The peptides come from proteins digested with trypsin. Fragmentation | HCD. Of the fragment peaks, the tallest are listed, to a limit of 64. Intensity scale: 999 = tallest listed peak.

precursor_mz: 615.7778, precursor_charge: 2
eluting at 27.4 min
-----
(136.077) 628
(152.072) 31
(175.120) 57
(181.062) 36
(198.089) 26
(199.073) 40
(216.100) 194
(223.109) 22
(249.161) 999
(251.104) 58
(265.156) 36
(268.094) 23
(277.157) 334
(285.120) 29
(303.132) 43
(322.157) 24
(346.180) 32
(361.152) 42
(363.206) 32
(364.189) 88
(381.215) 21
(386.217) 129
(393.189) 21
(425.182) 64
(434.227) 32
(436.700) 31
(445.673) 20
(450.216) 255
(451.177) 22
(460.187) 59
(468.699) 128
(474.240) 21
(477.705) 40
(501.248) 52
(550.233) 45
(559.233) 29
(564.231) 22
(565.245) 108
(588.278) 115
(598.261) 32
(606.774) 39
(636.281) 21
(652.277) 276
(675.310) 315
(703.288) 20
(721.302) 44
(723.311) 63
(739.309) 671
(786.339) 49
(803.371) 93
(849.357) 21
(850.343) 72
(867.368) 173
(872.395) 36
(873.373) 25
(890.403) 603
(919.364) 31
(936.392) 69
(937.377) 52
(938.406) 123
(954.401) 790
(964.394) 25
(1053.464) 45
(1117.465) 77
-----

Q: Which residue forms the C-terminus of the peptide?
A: Arginine [R].

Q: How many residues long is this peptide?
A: Residue count: 11.

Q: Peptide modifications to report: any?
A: Yes, this peptide carries oxidation on M10.

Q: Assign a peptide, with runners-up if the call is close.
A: LYSQSSDGAM[Oxidation]R - 0.99

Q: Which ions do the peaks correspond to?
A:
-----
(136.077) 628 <Imm-Y>
(152.072) 31 <n/a>
(175.120) 57 <y1>
(181.062) 36 <n/a>
(198.089) 26 <int. SQ-H2O>
(199.073) 40 <n/a>
(216.100) 194 <int. SQ>
(223.109) 22 <int. YS-CO>
(249.161) 999 <a2>
(251.104) 58 <int. YS>
(265.156) 36 <n/a>
(268.094) 23 <n/a>
(277.157) 334 <b2>
(285.120) 29 <int. SQS-H2O>
(303.132) 43 <int. SQS>
(322.157) 24 <y2>
(346.180) 32 <b3-H2O>
(361.152) 42 <y7-H2O(2+)>
(363.206) 32 <n/a>
(364.189) 88 <b3>
(381.215) 21 <n/a>
(386.217) 129 <y4-CH4SO>
(393.189) 21 <n/a>
(425.182) 64 <y8-H2O(2+)>
(434.227) 32 <n/a>
(436.700) 31 <n/a>
(445.673) 20 <n/a>
(450.216) 255 <y4>
(451.177) 22 <n/a>
(460.187) 59 <n/a>
(468.699) 128 <y9-H2O(2+)>
(474.240) 21 <b4-H2O>
(477.705) 40 <y9(2+)>
(501.248) 52 <y5-CH4SO>
(550.233) 45 <y10-H2O(2+)>
(559.233) 29 <y10(2+)>
(564.231) 22 <n/a>
(565.245) 108 <y5>
(588.278) 115 <y6-CH4SO>
(598.261) 32 <n/a>
(606.774) 39 <prec-H2O(2+)>
(636.281) 21 <n/a>
(652.277) 276 <y6>
(675.310) 315 <y7-CH4SO>
(703.288) 20 <n/a>
(721.302) 44 <y7-H2O>
(723.311) 63 <n/a>
(739.309) 671 <y7>
(786.339) 49 <n/a>
(803.371) 93 <y8-CH4SO>
(849.357) 21 <y8-H2O>
(850.343) 72 <y8-NH3>
(867.368) 173 <y8>
(872.395) 36 <n/a>
(873.373) 25 <n/a>
(890.403) 603 <y9-CH4SO>
(919.364) 31 <n/a>
(936.392) 69 <y9-H2O>
(937.377) 52 <y9-NH3>
(938.406) 123 <n/a>
(954.401) 790 <y9>
(964.394) 25 <n/a>
(1053.464) 45 <y10-CH4SO>
(1117.465) 77 <y10>
-----